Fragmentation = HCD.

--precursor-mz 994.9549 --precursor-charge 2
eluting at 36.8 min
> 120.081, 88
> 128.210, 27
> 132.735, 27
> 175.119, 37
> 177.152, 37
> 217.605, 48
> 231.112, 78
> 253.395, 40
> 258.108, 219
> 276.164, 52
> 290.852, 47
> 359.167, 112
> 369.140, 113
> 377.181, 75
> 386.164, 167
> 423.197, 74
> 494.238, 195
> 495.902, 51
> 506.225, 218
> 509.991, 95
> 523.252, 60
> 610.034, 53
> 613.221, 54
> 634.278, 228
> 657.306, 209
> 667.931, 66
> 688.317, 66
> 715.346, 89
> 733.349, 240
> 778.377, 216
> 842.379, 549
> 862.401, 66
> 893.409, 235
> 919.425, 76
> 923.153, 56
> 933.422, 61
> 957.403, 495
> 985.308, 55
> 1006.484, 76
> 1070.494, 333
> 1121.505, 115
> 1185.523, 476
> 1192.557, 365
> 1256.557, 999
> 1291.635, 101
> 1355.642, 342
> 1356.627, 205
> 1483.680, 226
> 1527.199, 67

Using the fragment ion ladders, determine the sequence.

A neutral mass of 1987.895 Da follows from the precursor at m/z 994.9549 with charge 2+.

Reading the y ions from the C-terminus, with water plus a proton (19.018) as the start:
y1 175.119: +156.101 = R
y2 276.164: +101.045 = T
y3 423.197: +147.033 = M(+15.99)
y4 494.238: +71.041 = A
y5 657.306: +163.068 = Y
y7 842.379: +185.073 = a gap that could be A + N, or G + Q
y8 957.403: +115.024 = D
y9 1070.494: +113.091 = L/I
y10 1185.523: +115.029 = D
y11 1256.557: +71.034 = A
y12 1355.642: +99.085 = V
Delta (MH+ - last y): 633.26 = a gap that this step does not resolve

b ladder (N-terminus first), start = proton (1.007):
b? 377.181: +376.174 = a gap that this step does not resolve
b? 506.225: +129.044 = E
b? 634.278: +128.053 = Q
b? 733.349: +99.071 = V
b? 919.425: +186.076 = a gap that could be W, or A + D, or E + G

Combined: (376.174 Da)EQVADLD(185.073 Da)YAM(+15.99)TR. These steps give only the mass of each gap. Each L may be isoleucine.

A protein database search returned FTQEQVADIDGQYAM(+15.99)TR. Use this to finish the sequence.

376.174: FTQ, 376.175 by calculation
185.073: GQ, 185.080 by calculation
The whole peptide comes to 1987.895 Da, against 1987.895 measured.

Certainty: 99%
Annotation: 175.119 (y_1); 276.164 (y_2); 423.197 (y_3); 494.238 (y_4); 657.306 (y_5); 842.379 (y_7); 957.403 (y_8); 1070.494 (y_9); 1185.523 (y_10); 1256.557 (y_11); 1355.642 (y_12); 1483.680 (y_13); 377.181 (b_3); 506.225 (b_4); 634.278 (b_5); 733.349 (b_6); 919.425 (b_8); 893.409 (y_8-CH4SO); 1192.557 (y_11-CH4SO); 231.112 (b_2-H2O); 359.167 (b_3-H2O); 715.346 (b_6-H2O); 258.108 (int. QE); 386.164 (int. QEQ); 120.081 (imm. F)